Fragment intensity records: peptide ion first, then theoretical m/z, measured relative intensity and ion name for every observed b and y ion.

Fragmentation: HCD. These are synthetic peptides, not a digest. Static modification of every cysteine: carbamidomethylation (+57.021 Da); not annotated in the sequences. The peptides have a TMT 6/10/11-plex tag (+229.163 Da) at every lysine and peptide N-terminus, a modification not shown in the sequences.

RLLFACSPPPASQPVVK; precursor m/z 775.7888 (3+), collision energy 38
picco 671.465: 999 = y4
picco 475.344: 500 = y2
picco 376.276: 450 = y1
picco 539.307: 310 = b7²⁺
picco 587.834: 240 = b8²⁺
picco 576.353: 210 = y9²⁺
picco 1077.608: 200 = b7
picco 574.413: 170 = y3
picco 636.360: 170 = b9²⁺
picco 495.791: 160 = b6²⁺
picco 1054.646: 160 = y8
picco 886.556: 100 = y6
picco 1151.699: 100 = y9
picco 720.405: 90 = b11²⁺
picco 624.879: 80 = y10²⁺
picco 830.545: 80 = b5
picco 336.236: 60 = y4²⁺
picco 763.921: 60 = b12²⁺
picco 759.508: 50 = b4
picco 957.593: 50 = y7
picco 386.271: 40 = b1
picco 415.776: 40 = b5²⁺
picco 527.827: 40 = y8²⁺
picco 684.887: 40 = b10²⁺
picco 799.524: 40 = y5
picco 827.951: 40 = b13²⁺
picco 990.576: 40 = b6
picco 612.439: 30 = b3
picco 380.258: 20 = b4²⁺
picco 499.355: 20 = b2
picco 1174.660: 20 = b8
picco 1439.803: 20 = b11
picco 1526.835: 20 = b12
picco 306.723: 10 = b3²⁺
picco 1248.751: 10 = y10
picco 1654.894: 10 = b13

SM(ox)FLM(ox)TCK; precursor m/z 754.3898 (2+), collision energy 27
picco 376.276: 999 = y1
picco 317.202: 981 = b1
picco 536.306: 926 = y2
picco 724.390: 908 = b4
picco 784.389: 854 = y4
picco 637.354: 818 = y3
picco 464.238: 563 = b2
picco 611.306: 490 = b3
picco 897.474: 400 = y5
picco 1044.542: 272 = y6
picco 1191.577: 200 = y7
picco 871.426: 182 = b5

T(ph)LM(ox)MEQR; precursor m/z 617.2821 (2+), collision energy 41
picco 303.178: 999 = y2
picco 175.119: 599 = y1
picco 411.184: 150 = b1
picco 563.261: 140 = y4
picco 432.220: 80 = y3
picco 524.268: 80 = b2
picco 671.304: 40 = b3
picco 823.380: 30 = y6
picco 412.194: 20 = y6²⁺
picco 710.296: 20 = y5

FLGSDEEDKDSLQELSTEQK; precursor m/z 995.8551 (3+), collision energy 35
picco 797.904: 999 = b10²⁺
picco 377.239: 966 = b1
picco 821.457: 799 = y5
picco 749.403: 766 = b5
picco 1122.515: 766 = b8
picco 932.525: 749 = y12²⁺
picco 376.276: 733 = y1
picco 504.334: 633 = y2
picco 1026.512: 599 = b14²⁺
picco 934.541: 500 = y6
picco 490.323: 483 = b2
picco 1391.758: 433 = y10
picco 961.991: 416 = b13²⁺
picco 734.425: 400 = y4
picco 633.377: 350 = y3
picco 1063.583: 333 = y7
picco 841.420: 283 = b11²⁺
picco 1305.645: 283 = b19²⁺
picco 1191.642: 266 = y8
picco 897.962: 233 = b12²⁺
picco 1248.621: 233 = y18²⁺
picco 878.446: 216 = b6
picco 1119.081: 216 = y15²⁺
picco 547.344: 200 = b3
picco 634.376: 200 = b4
picco 1083.054: 200 = b15²⁺
picco 1007.488: 183 = b7
picco 1305.163: 166 = y19²⁺
picco 1304.726: 150 = y9
picco 740.390: 133 = b9²⁺
picco 1506.785: 133 = y11
picco 1126.570: 100 = b16²⁺
picco 1594.800: 100 = b10
picco 1054.560: 83 = y14²⁺
picco 1241.615: 67 = b18²⁺
picco 1177.094: 50 = b17²⁺
picco 1220.111: 50 = y17²⁺
picco 1176.595: 33 = y16²⁺
picco 1479.773: 33 = b9
picco 1794.916: 33 = b12

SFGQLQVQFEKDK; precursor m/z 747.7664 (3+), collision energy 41
picco 649.351: 999 = b4
picco 376.276: 699 = y1
picco 890.493: 420 = b6
picco 762.435: 410 = b5
picco 317.202: 390 = b1
picco 521.292: 340 = b3
picco 464.271: 240 = b2
picco 491.303: 200 = y2
picco 989.562: 130 = b7
picco 424.784: 100 = y3²⁺
picco 1124.672: 100 = y5
picco 848.561: 90 = y3
picco 1117.620: 80 = b8
picco 562.839: 70 = y5²⁺
picco 977.603: 70 = y4
picco 676.403: 60 = y7²⁺
picco 1252.730: 60 = y6
picco 626.869: 50 = y6²⁺
picco 933.512: 50 = b12²⁺
picco 1351.799: 50 = y7
picco 489.305: 40 = y4²⁺
picco 889.514: 40 = y11²⁺
picco 740.432: 30 = y8²⁺
picco 796.974: 30 = y9²⁺
picco 1393.731: 30 = b10
picco 1264.689: 20 = b9
picco 1479.857: 20 = y8

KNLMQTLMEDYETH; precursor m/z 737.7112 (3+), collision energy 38
picco 156.077: 999 = y1
picco 587.855: 340 = b6²⁺
picco 831.952: 230 = b10²⁺
picco 644.397: 220 = b7²⁺
picco 537.331: 170 = b5²⁺
picco 257.124: 140 = y2
picco 473.301: 90 = b4²⁺
picco 709.917: 80 = b8²⁺
picco 587.428: 70 = b1
picco 407.781: 60 = b3²⁺
picco 774.438: 60 = b9²⁺
picco 351.239: 50 = b2²⁺
picco 294.218: 30 = b1²⁺
picco 386.167: 20 = y3
picco 549.230: 20 = y4
picco 701.471: 20 = b2
picco 814.555: 20 = b3
picco 945.596: 20 = b4
picco 1073.654: 20 = b5
picco 913.483: 10 = b11²⁺

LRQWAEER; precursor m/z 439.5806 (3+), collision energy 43
picco 175.119: 999 = y1
picco 304.162: 899 = y2
picco 504.241: 549 = y4
picco 343.254: 300 = b1
picco 433.204: 250 = y3
picco 250.181: 230 = b2²⁺
picco 499.355: 210 = b2
picco 690.321: 210 = y5
picco 442.769: 140 = b5²⁺
picco 407.250: 130 = b4²⁺
picco 314.211: 110 = b3²⁺
picco 818.379: 100 = y6
picco 507.290: 90 = b6²⁺
picco 487.744: 30 = y7²⁺
picco 627.414: 20 = b3
picco 813.493: 20 = b4

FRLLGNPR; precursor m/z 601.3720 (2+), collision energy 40
picco 175.119: 999 = y1
picco 272.172: 656 = y2
picco 930.572: 603 = b6
picco 669.404: 437 = y6
picco 465.790: 343 = b6²⁺
picco 556.320: 250 = y5
picco 514.316: 239 = b7²⁺
picco 533.340: 229 = b2
picco 816.529: 229 = b5
picco 377.239: 177 = b1
picco 443.236: 135 = y4
picco 408.768: 73 = b5²⁺
picco 380.258: 62 = b4²⁺
picco 386.215: 62 = y3
picco 413.256: 62 = y7²⁺
picco 759.508: 62 = b4
picco 222.122: 52 = y4²⁺